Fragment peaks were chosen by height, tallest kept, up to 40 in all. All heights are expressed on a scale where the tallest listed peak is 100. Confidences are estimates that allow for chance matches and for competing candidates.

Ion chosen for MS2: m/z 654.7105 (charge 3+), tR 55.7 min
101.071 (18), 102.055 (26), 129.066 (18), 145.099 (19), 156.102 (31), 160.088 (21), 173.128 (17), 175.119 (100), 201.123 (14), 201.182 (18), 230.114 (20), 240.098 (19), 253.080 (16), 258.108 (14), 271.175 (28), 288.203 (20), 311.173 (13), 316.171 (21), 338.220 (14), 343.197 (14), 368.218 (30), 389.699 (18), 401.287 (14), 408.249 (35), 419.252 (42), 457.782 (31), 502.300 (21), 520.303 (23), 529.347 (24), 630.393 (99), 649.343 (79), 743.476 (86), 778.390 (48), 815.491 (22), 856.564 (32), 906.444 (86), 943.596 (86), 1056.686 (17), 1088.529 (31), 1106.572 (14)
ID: [+304.2054]-NTEEQLSLITQILR (confidence 99%)
PTMs: an iTRAQ 8-plex tag on the N-terminus | Error: -0.2 ppm | Intensity explained: 74% | Bond coverage: 13 of 13 | Protein match: CCR4-NOT transcription complex subunit 1 (C7M84_023681, A0A3R7Q0Z2) | Neutral mass: 1961.110 Da | Order not shown by the fragments: none
Labelled peaks: 175.119 (y1); 288.203 (y2); 401.287 (y3); 529.347 (y4); 630.393 (y5); 743.476 (y6); 856.564 (y7); 943.596 (y8); 1056.686 (y9); 419.252 (b1); 520.303 (b2); 649.343 (b3); 778.390 (b4); 906.444 (b5); 1106.572 (b7); 271.175 (y2-NH3); 502.300 (b2-H2O); 173.128 (internal LS-CO); 201.123 (internal LS); 230.114 (internal TQ); 240.098 (internal EQ-H2O); 258.108 (internal EQ); 343.197 (internal ITQ); 101.071 (Imm-Q); 102.055 (Imm-E)

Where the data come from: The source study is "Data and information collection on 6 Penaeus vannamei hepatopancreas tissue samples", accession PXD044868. Sample source (organism): Penaeus vannamei. The proteins had been digested by trypsin. Data were collected on Q Exactive HF.